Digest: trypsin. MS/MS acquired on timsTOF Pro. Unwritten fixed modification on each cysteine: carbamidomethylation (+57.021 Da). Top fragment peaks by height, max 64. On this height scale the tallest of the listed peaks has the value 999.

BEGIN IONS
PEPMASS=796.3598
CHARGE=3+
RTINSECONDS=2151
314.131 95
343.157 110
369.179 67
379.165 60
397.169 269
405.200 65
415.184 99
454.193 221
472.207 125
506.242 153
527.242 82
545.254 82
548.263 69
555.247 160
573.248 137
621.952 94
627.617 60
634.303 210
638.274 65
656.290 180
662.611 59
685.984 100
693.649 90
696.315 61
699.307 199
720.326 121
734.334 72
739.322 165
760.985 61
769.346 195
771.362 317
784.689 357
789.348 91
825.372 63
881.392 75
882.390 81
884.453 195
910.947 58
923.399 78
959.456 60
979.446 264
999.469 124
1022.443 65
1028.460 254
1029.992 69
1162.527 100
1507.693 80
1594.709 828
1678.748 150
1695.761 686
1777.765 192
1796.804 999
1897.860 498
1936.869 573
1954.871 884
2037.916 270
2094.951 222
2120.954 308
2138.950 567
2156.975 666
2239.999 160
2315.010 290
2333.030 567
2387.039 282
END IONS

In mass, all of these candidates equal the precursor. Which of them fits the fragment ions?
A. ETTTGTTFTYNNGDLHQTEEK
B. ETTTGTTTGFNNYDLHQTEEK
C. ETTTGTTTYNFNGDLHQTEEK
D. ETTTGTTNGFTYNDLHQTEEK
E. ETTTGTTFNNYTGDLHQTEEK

(B)
Matched fragment ions of the b and y series: 12 for A, 15 for B, 13 for C, 12 for D and 12 for E.

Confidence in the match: 99%
Peak labels: y3 at 405.20, y4 at 506.24, y5 at 634.30, y6 at 771.36, y7 at 884.45, y8 at 999.47, y9 at 1162.53, y12++ at 769.35, y13 at 1594.71, y14 at 1695.76, y15 at 1796.80, y16 at 1897.86, y17 at 1954.87, y18++ at 1028.46, y19 at 2156.98, y13-NH3++ at 789.35, y14-NH3 at 1678.75, y17-H2O at 1936.87, y18-H2O at 2037.92, y19-H2O at 2138.95, y20-H2O at 2240.00, b3-H2O at 314.13, b4-H2O at 415.18, b5-H2O at 472.21, b6-H2O at 573.25, b10-H2O at 979.45